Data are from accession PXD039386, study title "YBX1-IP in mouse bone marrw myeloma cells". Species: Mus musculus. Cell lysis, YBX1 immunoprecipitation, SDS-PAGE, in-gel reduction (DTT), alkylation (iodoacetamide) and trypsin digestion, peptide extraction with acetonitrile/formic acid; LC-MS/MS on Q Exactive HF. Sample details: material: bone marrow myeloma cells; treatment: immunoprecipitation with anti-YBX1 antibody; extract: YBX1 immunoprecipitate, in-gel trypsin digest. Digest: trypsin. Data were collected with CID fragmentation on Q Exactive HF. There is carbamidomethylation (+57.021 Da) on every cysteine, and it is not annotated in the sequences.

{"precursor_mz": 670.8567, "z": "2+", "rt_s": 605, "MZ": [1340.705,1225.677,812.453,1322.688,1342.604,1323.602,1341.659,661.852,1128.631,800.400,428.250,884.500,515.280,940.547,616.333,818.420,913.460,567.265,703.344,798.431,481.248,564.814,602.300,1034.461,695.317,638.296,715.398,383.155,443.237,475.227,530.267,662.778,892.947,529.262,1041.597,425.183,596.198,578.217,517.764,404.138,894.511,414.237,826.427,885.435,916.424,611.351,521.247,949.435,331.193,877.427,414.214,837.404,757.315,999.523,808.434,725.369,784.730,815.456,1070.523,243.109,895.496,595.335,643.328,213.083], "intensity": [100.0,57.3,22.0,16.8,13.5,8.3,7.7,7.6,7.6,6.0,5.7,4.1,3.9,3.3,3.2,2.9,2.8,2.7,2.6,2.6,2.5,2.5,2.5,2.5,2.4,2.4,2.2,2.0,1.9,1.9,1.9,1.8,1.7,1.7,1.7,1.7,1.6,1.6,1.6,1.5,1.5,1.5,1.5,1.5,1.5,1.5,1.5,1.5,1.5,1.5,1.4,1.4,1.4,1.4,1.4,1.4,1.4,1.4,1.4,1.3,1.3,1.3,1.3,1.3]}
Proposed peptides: {"DPSTKPVTSPPSK": "high, 99%"}
Modified residues: none; Calculated mass: 1339.6983 Da; Backbone bonds with an ion: 10 of 12; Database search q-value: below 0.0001; From protein: Inactive tyrosine-protein kinase PEAK1 (Peak1, Q69Z38); Position in protein: 844-856; Species: Mus musculus; Neutral mass: 1339.699 Da
Peaks accounted for: b2 213.083, y3 331.193, b4-18 383.155, int(PSTK) 414.237, y4 428.250, y5 515.280, b5 529.262, y11^2 564.814, y6 616.333, precursor-18^2 661.852, y7 715.398, b7 725.369, a8 798.431, b8-18 808.434, y8 812.453, b8 826.427, b9 913.460, y9 940.547, y10 1041.597, y11 1128.631, y12 1225.677, precursor 1340.705